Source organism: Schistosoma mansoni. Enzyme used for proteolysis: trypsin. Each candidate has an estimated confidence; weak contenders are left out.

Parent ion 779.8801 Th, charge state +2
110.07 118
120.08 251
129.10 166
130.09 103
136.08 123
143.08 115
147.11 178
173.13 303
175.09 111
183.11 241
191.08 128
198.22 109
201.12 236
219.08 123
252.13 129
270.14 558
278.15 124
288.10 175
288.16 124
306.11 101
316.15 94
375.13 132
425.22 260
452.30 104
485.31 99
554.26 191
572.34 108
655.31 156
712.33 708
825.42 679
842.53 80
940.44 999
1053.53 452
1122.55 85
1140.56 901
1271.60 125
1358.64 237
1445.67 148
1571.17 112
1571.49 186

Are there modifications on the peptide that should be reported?
Negative.

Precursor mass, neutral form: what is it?
Evaluating 2 × (m/z − 1.00728) gives 1557.746 Da.

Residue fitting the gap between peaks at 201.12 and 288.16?
The gap equals 87.04 and corresponds to serine (S), which has a residue mass of 87.03.

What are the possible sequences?
ISSMSIDLGTEFMK
Confidence in the match: high

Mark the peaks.
940.44 = y8, 1140.56 = y10, 712.33 = y6, 825.42 = y7, 270.14 = b3-H2O, 1053.53 = y9, 173.13 = a2, 425.22 = y3, 120.08 = immonium F, 183.11 = b2-H2O, 1358.64 = y12, 201.12 = b2, 554.26 = y4, 147.11 = y1, 288.10 = internal SSM-H2O, 129.10 = y1-H2O, 655.31 = y5, 1445.67 = y13, 191.08 = internal SM-CO, 1271.60 = y11, 278.15 = y2, 288.16 = b3, 219.08 = internal SM, 130.09 = y1-NH3, 306.11 = internal SSM, 316.15 = internal SID, 1122.55 = y10-H2O